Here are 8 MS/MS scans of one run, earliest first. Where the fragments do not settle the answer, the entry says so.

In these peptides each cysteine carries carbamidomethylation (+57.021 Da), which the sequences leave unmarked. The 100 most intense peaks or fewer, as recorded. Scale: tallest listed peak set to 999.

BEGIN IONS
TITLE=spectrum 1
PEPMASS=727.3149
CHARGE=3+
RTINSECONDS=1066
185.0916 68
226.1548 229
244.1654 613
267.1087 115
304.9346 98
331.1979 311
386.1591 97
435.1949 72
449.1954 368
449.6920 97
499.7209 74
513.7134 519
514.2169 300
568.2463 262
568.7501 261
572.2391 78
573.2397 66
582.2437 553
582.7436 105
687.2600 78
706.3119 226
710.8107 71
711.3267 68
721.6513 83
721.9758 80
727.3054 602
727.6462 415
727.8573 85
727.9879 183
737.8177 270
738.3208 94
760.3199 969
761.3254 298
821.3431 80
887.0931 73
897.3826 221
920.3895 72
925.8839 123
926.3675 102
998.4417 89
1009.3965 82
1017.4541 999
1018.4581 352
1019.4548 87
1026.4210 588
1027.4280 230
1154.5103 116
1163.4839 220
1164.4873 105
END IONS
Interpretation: RGGGETSDHEHPVDMEDSPK
Confidence in the match: 0.90
Formula: C87H134N28O36S
Error: -0.3 ppm
What each peak is: 185.0916: internal SP; 226.1548: y2-H2O; 244.1654: y2; 267.1087: internal HE; 331.1979: y3; 449.1954: b9++; 513.7134: b10++; 514.2169: b10++ iso1; 572.2391: internal PVDME; 582.2437: b11++; 582.7436: b11++ iso1; 687.2600: internal PVDMED; 706.3119: y6; 710.8107: y12++; 737.8177: b14++; 738.3208: b14++ iso1; 760.3199: b8; 761.3254: b8 iso1; 821.3431: y7; 897.3826: b9; 920.3895: y8; 1009.3965: b10-NH3; 1017.4541: y9; 1018.4581: y9 iso1; 1019.4548: y9 iso2; 1026.4210: b10; 1027.4280: b10 iso1; 1154.5103: y10; 1163.4839: b11; 1164.4873: b11 iso1

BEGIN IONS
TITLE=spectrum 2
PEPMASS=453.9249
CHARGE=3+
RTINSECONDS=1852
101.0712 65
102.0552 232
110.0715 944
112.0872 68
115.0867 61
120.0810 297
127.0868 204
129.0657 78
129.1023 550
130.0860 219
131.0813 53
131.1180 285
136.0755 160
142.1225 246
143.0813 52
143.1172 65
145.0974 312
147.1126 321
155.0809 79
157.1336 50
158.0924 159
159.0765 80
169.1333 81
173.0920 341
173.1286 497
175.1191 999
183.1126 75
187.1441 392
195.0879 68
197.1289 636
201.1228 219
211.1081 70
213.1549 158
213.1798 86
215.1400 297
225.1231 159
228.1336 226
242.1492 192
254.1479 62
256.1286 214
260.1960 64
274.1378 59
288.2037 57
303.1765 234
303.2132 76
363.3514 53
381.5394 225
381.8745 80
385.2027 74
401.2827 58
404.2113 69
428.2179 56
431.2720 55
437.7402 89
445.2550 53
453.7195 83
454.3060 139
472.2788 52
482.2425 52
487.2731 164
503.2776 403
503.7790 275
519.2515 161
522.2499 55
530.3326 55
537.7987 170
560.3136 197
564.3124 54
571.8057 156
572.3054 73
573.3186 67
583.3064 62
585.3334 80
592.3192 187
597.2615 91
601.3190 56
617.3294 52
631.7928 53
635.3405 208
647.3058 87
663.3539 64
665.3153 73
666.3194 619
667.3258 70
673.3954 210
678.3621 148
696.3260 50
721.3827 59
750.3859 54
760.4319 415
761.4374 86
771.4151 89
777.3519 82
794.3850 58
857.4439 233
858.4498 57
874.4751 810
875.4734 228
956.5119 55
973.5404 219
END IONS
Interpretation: ITATVNSLEQKR
Confidence in the match: 0.99
Formula: C57H102N18O20
Error: +0.8 ppm
What each peak is: 101.0712: imm Q; 102.0552: imm E; 112.0872: imm R-NH3; 158.0924: y1-NH3; 175.1191: y1; 187.1441: a2; 197.1289: b2-H2O; 215.1400: b2; 256.1286: internal TAT-H2O; 274.1378: internal TAT; 303.2132: y2; 431.2720: y3; 437.7402: y7++; 487.2731: y8++; 537.7987: y9++; 560.3136: y4; 564.3124: y10-H2O++; 573.3186: y10++; 583.3064: b6-NH3; 673.3954: y5; 760.4319: y6; 761.4374: y6 iso1; 857.4439: y7-NH3; 858.4498: y7-NH3 iso1; 874.4751: y7; 875.4734: y7 iso1; 956.5119: y8-NH3; 973.5404: y8

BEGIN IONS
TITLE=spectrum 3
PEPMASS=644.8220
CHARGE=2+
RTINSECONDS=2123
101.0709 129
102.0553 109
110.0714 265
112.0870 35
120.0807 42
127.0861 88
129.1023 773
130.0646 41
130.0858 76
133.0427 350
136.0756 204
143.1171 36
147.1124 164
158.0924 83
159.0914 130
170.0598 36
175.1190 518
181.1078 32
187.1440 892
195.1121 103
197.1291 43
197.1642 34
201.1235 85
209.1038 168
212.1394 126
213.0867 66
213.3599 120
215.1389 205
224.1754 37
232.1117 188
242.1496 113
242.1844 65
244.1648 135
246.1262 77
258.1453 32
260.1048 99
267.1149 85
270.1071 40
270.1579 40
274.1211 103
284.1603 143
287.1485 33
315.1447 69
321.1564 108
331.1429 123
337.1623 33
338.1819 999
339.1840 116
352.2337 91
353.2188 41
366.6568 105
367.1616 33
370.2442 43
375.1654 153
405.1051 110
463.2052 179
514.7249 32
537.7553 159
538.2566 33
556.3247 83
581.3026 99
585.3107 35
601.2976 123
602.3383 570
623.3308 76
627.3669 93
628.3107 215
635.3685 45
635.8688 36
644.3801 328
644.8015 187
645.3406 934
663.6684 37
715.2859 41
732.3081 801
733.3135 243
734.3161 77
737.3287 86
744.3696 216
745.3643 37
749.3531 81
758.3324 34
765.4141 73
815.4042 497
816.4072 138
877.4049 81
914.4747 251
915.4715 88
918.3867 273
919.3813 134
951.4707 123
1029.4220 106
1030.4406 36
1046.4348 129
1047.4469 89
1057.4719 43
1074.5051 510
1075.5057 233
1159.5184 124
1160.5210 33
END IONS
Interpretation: TICVAYKDYR
Confidence in the match: 0.99
Formula: C57H89N15O17S
Error: +1.0 ppm
What each peak is: 112.0870: imm R-NH3; 133.0427: imm C(cam); 136.0756: imm Y; 158.0924: y1-NH3; 175.1190: y1; 187.1440: a2; 197.1291: b2-H2O; 215.1389: b2; 321.1564: y2-NH3; 331.1429: internal CVA; 338.1819: y2; 339.1840: y2 iso1; 375.1654: b3; 537.7553: y8++; 538.2566: y8++ iso1; 581.3026: y4; 744.3696: y5; 815.4042: y6; 816.4072: y6 iso1; 914.4747: y7; 915.4715: y7 iso1; 951.4707: b8; 1057.4719: y8-NH3; 1074.5051: y8; 1075.5057: y8 iso1

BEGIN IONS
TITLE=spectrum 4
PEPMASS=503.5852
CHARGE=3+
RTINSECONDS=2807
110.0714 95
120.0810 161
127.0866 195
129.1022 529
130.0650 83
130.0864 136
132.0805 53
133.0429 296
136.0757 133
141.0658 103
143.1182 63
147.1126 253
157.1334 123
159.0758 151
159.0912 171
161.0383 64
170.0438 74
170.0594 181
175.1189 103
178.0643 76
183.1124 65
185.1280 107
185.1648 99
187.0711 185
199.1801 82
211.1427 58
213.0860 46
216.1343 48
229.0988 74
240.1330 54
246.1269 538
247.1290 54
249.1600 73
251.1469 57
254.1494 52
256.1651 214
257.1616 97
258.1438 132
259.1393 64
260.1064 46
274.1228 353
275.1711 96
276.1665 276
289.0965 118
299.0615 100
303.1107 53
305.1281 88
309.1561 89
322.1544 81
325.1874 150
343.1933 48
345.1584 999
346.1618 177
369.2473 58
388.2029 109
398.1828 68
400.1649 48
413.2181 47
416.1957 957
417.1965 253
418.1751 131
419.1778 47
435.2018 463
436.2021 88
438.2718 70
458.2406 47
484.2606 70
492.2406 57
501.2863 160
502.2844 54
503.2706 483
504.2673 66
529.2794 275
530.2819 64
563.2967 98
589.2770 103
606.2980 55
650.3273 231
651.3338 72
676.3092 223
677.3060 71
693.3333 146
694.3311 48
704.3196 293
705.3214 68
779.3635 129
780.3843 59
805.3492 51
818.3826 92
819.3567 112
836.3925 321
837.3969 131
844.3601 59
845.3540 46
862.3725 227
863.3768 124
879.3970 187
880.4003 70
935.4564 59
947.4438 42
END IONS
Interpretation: WYIVKDPDTDTR
Confidence in the match: 0.90
Formula: C68H101N17O22
Error: +2.0 ppm
What each peak is: 136.0757: imm Y; 159.0912: imm W; 175.1189: y1; 259.1393: y2-NH3; 276.1665: y2; 322.1544: a2; 492.2406: y4; 704.3196: y6; 705.3214: y6 iso1; 947.4438: y8

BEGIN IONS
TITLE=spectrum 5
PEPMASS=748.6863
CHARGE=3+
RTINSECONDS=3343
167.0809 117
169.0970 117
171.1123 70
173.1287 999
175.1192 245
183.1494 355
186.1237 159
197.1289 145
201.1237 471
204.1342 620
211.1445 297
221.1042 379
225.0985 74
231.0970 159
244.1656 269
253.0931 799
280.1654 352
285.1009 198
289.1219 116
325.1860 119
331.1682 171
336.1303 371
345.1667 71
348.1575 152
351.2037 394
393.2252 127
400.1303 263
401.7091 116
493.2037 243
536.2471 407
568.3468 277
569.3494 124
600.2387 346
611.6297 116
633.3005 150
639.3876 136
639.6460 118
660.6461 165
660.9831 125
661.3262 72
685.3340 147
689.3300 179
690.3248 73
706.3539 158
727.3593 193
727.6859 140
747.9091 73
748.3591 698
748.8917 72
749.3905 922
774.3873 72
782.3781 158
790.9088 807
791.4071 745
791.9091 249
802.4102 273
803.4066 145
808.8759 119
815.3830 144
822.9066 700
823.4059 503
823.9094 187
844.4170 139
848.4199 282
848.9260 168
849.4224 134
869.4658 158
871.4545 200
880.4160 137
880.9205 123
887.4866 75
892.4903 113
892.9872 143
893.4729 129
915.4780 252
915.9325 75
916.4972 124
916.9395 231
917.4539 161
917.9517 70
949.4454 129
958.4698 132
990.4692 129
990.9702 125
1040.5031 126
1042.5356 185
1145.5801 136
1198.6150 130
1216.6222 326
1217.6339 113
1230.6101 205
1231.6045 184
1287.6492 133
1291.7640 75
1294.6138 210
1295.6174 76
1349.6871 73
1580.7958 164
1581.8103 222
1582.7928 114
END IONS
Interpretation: SIM[+15.9949]HDPM[+15.9949]AMRPFLGYNFGK
Confidence in the match: 0.50
Competing matches: SIM[+15.9949]HDPMAM[+15.9949]RPFLGYNFGK - 0.50
What each peak is (first sequence): 173.1287: a2; 186.1237: y2-H2O; 201.1237: b2; 204.1342: y2; 348.1575: b3; 351.2037: y3; 400.1303: internal M[+15.9949]HD; 536.2471: b5-CH4SO; 600.2387: b5; 633.3005: b6-CH4SO; 685.3340: y6; 774.3873: y13++; 790.9088: y14-CH4SO++; 791.4071: y14-CH4SO++ iso1; 791.9091: y14-CH4SO++ iso2; 808.8759: b14++; 822.9066: y14++; 823.4059: y14++ iso1; 823.9094: y14++ iso2; 848.4199: y15-CH4SO++; 848.9260: y15-CH4SO++ iso1; 849.4224: y15-CH4SO++ iso2; 880.4160: y15++; 880.9205: y15++ iso1; 1042.5356: y9; 1198.6150: y10; 1580.7958: y14-CH4SO; 1581.8103: y14-CH4SO iso1

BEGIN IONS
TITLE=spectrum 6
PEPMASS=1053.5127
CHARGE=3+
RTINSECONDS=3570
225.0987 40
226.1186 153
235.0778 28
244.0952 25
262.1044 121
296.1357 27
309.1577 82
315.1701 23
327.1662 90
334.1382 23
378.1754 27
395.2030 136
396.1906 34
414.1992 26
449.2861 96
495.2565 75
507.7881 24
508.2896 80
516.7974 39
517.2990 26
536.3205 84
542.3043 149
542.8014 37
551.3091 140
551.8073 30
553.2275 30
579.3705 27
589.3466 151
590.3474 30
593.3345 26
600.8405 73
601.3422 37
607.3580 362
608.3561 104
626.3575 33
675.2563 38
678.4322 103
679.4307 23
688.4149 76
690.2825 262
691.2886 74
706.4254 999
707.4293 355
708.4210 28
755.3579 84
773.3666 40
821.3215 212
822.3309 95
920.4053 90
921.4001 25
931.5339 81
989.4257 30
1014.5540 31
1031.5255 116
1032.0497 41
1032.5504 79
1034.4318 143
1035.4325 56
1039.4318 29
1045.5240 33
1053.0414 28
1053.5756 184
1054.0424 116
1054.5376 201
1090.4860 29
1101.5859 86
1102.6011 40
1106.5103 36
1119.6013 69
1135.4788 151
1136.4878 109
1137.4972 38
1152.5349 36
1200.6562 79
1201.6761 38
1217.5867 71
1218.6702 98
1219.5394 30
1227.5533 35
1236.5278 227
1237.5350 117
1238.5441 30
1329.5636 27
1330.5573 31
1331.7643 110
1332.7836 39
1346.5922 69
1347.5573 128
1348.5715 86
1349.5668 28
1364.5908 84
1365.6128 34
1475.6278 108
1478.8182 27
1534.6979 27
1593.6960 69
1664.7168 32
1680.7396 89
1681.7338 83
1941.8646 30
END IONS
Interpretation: VVIHSAVPQTSVLM[+15.9949]STQQTTNVMHAGYDQ
Confidence in the match: 0.50
Competing matches: VVIHSAVPQTSVIM[+15.9949]STQQTTNVMHAGYDQ - 0.50
What each peak is (first sequence): 225.0987: internal HS; 226.1186: internal PQ; 244.0952: y2-H2O; 262.1044: y2; 296.1357: internal HSA; 309.1577: internal PQT-H2O; 327.1662: internal PQT; 395.2030: internal HSAV; 414.1992: internal PQTS; 449.2861: b4; 507.7881: b10-H2O++; 508.2896: b10-NH3++; 516.7974: b10++; 517.2990: b10++ iso1; 536.3205: b5; 551.3091: b11-H2O++; 551.8073: b11-H2O++ iso1; 553.2275: y5; 589.3466: b6-H2O; 590.3474: b6-H2O iso1; 600.8405: b12-H2O++; 601.3422: b12-H2O++ iso1; 607.3580: b6; 608.3561: b6 iso1; 678.4322: a7; 679.4307: a7 iso1; 688.4149: b7-H2O; 690.2825: y6; 691.2886: y6 iso1; 706.4254: b7; 707.4293: b7 iso1; 821.3215: y7; 822.3309: y7 iso1; 920.4053: y8; 931.5339: b9; 1014.5540: b10-H2O; 1034.4318: y9; 1035.4325: y9 iso1; 1101.5859: b11-H2O; 1119.6013: b11; 1135.4788: y10; 1136.4878: y10 iso1; 1137.4972: y10 iso2; 1200.6562: b12-H2O; 1201.6761: b12-NH3; 1218.6702: b12; 1236.5278: y11; 1237.5350: y11 iso1; 1238.5441: y11 iso2; 1331.7643: b13; 1346.5922: y12-H2O; 1347.5573: y12-NH3; 1348.5715: y12-NH3 iso1; 1349.5668: y12-NH3 iso2; 1364.5908: y12; 1475.6278: y13-NH3; 1478.8182: b14; 1593.6960: y14; 1680.7396: y15; 1681.7338: y15 iso1

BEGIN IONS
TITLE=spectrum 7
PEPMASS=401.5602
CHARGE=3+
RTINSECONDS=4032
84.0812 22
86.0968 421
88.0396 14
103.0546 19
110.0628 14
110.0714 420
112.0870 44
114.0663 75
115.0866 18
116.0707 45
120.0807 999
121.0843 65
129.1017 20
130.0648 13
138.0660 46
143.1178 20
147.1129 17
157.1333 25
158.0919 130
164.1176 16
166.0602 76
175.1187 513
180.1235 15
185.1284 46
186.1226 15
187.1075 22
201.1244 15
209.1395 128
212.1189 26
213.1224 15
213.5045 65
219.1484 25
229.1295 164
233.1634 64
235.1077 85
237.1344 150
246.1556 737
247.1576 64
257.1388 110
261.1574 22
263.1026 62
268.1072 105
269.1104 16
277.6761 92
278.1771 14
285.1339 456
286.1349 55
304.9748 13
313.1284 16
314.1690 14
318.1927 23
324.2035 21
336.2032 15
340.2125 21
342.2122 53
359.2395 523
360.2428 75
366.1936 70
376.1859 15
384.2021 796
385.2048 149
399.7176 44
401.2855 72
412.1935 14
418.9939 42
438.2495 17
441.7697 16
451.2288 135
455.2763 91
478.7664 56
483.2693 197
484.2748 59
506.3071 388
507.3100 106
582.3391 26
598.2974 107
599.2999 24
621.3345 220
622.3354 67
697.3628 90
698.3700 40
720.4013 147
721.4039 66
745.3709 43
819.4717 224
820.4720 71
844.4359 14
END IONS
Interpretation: VFHVVDFLAR
Confidence in the match: 0.99
Formula: C58H87N15O13
Error: -1.7 ppm
What each peak is: 86.0968: imm L/I; 88.0396: imm D; 110.0714: imm H; 112.0870: imm R-NH3; 120.0807: imm F; 121.0843: imm F iso1; 157.1333: internal LA-CO; 158.0919: y1-NH3; 175.1187: y1; 180.1235: y3++; 185.1284: internal LA; 209.1395: internal HV-CO; 219.1484: a2; 233.1634: internal FL-CO; 235.1077: internal DF-CO; 237.1344: internal HV; 246.1556: y2; 247.1576: y2 iso1; 257.1388: internal FH-CO; 261.1574: internal FL; 263.1026: internal DF; 285.1339: internal FH; 286.1349: internal FH iso1; 314.1690: internal VVD; 336.2032: internal HVV; 342.2122: y3-NH3; 359.2395: y3; 360.2428: y3 iso1; 366.1936: b3-H2O; 376.1859: internal DFL; 384.2021: b3; 385.2048: b3 iso1; 451.2288: internal HVVD; 455.2763: a4; 478.7664: y8++; 483.2693: b4; 484.2748: b4 iso1; 506.3071: y4; 507.3100: y4 iso1; 582.3391: b5; 621.3345: y5; 622.3354: y5 iso1; 697.3628: b6; 698.3700: b6 iso1; 720.4013: y6; 721.4039: y6 iso1; 819.4717: y7; 820.4720: y7 iso1; 844.4359: b7

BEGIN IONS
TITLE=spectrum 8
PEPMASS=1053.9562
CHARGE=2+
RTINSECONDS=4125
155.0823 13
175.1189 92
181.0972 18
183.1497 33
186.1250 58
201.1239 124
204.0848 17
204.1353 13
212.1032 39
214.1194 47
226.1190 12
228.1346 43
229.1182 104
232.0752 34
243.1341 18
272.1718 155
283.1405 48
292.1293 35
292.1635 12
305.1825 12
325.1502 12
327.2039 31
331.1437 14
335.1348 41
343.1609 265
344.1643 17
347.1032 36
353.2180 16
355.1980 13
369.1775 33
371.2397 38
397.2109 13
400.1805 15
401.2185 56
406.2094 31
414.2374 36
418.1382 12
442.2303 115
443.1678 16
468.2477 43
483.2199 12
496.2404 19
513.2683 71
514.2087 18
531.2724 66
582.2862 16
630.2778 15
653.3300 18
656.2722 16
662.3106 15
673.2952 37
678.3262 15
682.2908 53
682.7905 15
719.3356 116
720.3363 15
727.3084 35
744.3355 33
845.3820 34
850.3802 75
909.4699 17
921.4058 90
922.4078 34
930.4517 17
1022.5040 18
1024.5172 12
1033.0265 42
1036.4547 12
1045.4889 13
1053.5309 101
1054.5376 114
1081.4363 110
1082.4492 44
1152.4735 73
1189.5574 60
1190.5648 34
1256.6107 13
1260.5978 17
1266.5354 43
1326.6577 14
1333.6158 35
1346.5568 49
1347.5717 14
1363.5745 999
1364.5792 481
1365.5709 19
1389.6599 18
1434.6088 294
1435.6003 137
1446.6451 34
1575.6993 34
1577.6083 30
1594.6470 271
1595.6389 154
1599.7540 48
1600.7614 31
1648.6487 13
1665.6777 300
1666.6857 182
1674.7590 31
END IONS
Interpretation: DLNVACAPNACAMGMCVPR
Confidence in the match: 0.99
Formula: C83H139N27O27S5
Error: +2.0 ppm
What each peak is: 175.1189: y1; 186.1250: internal NV-CO; 201.1239: a2; 212.1032: internal PN; 214.1194: internal NV; 228.1346: internal LN; 229.1182: b2; 232.0752: internal AC; 272.1718: y2; 283.1405: internal APN; 325.1502: b3-H2O; 327.2039: internal LNV; 331.1437: internal VAC; 343.1609: b3; 344.1643: b3 iso1; 371.2397: y3; 414.2374: a4; 442.2303: b4; 443.1678: internal CAPN; 496.2404: b5-NH3; 513.2683: b5; 514.2087: internal PNACA; 531.2724: y4; 656.2722: b6-NH3; 662.3106: y5; 673.2952: b6; 682.2908: y12++; 682.7905: y12++ iso1; 719.3356: y6; 720.3363: y6 iso1; 727.3084: b7-NH3; 744.3355: b7; 850.3802: y7; 921.4058: y8; 922.4078: y8 iso1; 1081.4363: y9; 1082.4492: y9 iso1; 1152.4735: y10; 1346.5568: y12-NH3; 1347.5717: y12-NH3 iso1; 1363.5745: y12; 1364.5792: y12 iso1; 1365.5709: y12 iso2; 1434.6088: y13; 1435.6003: y13 iso1; 1577.6083: y14-NH3; 1594.6470: y14; 1595.6389: y14 iso1; 1648.6487: y15-NH3; 1665.6777: y15; 1666.6857: y15 iso1

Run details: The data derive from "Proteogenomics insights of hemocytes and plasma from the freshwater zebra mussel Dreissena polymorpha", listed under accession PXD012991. The specimen is from Dreissena polymorpha. Digest: trypsin. Note that the instrument was Q Exactive.